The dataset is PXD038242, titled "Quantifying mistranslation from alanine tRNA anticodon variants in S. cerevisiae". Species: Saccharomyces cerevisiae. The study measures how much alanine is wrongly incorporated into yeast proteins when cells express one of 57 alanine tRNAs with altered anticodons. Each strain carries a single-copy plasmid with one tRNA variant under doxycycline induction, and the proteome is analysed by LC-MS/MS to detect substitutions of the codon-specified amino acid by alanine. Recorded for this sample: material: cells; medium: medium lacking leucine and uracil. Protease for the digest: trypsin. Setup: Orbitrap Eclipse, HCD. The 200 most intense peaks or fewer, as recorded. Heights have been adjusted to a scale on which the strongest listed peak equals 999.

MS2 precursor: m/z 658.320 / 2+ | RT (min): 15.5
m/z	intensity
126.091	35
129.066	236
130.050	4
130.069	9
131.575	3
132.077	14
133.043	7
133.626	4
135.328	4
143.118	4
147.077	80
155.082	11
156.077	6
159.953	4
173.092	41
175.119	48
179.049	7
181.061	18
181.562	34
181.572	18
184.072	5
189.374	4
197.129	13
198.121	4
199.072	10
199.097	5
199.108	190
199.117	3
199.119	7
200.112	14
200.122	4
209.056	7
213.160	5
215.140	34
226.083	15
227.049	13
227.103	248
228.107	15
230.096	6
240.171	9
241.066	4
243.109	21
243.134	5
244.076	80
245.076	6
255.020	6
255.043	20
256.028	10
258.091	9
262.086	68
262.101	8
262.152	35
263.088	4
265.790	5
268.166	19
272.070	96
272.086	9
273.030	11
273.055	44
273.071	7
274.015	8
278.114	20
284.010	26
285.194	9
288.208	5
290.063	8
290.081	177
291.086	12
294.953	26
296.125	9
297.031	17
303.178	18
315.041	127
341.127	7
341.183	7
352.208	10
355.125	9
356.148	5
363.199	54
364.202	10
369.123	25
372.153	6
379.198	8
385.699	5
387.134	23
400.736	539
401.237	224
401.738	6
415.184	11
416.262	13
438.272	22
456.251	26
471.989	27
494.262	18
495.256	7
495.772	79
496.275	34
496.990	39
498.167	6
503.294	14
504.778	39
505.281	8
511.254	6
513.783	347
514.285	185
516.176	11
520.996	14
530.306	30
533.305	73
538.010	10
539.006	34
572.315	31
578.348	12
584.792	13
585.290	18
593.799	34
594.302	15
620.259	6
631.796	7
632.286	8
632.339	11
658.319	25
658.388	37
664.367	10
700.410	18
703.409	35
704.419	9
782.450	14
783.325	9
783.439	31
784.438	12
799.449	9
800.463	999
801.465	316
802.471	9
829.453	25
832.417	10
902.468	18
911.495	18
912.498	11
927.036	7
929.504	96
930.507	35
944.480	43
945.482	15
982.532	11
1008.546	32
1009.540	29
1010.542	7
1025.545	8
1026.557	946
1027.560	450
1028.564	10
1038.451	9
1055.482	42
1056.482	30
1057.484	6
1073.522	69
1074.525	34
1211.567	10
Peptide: NQEDEK(+42.01)NLQR [fairly confident, 90%]
Modified residues: acetylation on K6 | Molecular formula: C52H86N18O22 | Calculated monoisotopic mass: 1314.6164 Da | Matched intensity: 5% | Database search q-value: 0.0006 | Protein: Regulator of Ty1 transposition protein 102 (RTT102, P53330) | Observed mass: 1314.625 Da
Annotation: [(126.091, "imm K(ac)-NH3"), (143.118, "imm K(ac)"), (175.119, "y1"), (226.083, "b2-NH3"), (243.109, "b2"), (303.178, "y2"), (355.125, "b3-NH3"), (372.153, "b3"), (416.262, "y3"), (530.306, "y4"), (658.319, "prec++"), (700.410, "y5"), (829.453, "y6"), (944.480, "y7"), (945.482, "y7 iso1"), (1073.522, "y8"), (1074.525, "y8 iso1")]